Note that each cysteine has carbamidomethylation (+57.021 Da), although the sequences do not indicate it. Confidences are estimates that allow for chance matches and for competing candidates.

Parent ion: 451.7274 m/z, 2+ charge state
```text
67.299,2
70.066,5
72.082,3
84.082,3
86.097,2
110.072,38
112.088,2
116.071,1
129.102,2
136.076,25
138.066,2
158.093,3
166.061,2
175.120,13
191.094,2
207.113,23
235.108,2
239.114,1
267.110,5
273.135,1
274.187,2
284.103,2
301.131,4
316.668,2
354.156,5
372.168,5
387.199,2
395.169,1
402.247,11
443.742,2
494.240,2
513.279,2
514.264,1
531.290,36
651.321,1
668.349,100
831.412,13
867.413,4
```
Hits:
* AYHEQVR: almost certain
Modifications: none | Theoretical neutral mass: 901.4406 Da | Precursor mass error: -0.4 ppm | Backbone bonds with an ion: 6 of 6 | Organism: Streptomyces rimosus | Residues the ladder does not order: none
Peak identities: Imm-V at 72.082, Imm-H at 110.072, Imm-R-NH3 at 112.088, Imm-Y at 136.076, y1-NH3 at 158.093, y1 at 175.120, a2 at 207.113, b2 at 235.108, internal HE-CO at 239.114, internal HE at 267.110, internal YH-CO at 273.135, y2 at 274.187, internal YH at 301.131, b3-H2O at 354.156, b3 at 372.168, internal HEQ at 395.169, y3 at 402.247, internal HEQV at 494.240, y4-H2O at 513.279, y4-NH3 at 514.264, y4 at 531.290, y5-NH3 at 651.321, y5 at 668.349, y6 at 831.412

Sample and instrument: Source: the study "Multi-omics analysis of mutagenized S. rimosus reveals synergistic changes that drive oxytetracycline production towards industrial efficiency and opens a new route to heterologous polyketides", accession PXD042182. The sample analysed here came from Streptomyces rimosus subsp. rimosus. Recorded for this sample: material: cells. Digest: trypsin. Spectra from Q Exactive HF. Fragments with a clear isotope pattern were recalculated as singly charged ions.